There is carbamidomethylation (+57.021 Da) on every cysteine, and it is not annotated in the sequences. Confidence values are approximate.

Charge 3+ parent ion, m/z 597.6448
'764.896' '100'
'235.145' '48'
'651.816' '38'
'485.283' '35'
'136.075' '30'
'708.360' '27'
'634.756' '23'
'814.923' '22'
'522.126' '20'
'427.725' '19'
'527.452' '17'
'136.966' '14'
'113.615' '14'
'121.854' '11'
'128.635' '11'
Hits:
* YVLLSIREGCDPVNR [fairly high, 90%]
Chemical formula: C77H127N23O24S; Calculated mass: 1789.9145 Da; Precursor error: -1.1 ppm; Explained intensity: 65%; Backbone bonds with an ion: 4 of 14; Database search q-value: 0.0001; Observed mass: 1789.913 Da; Order taken from the database: Y1-V2, S5-D11, P12-R15
What each peak is: 485.283 y4, 651.816 y11 2+, 708.360 y12 2+, 764.896 y13 2+, 235.145 a2, 136.075 imm(Y)

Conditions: The analysed material came from Homo sapiens. Proteolytic enzyme: trypsin. Fragment spectra were generated by HCD and measured on Orbitrap Eclipse.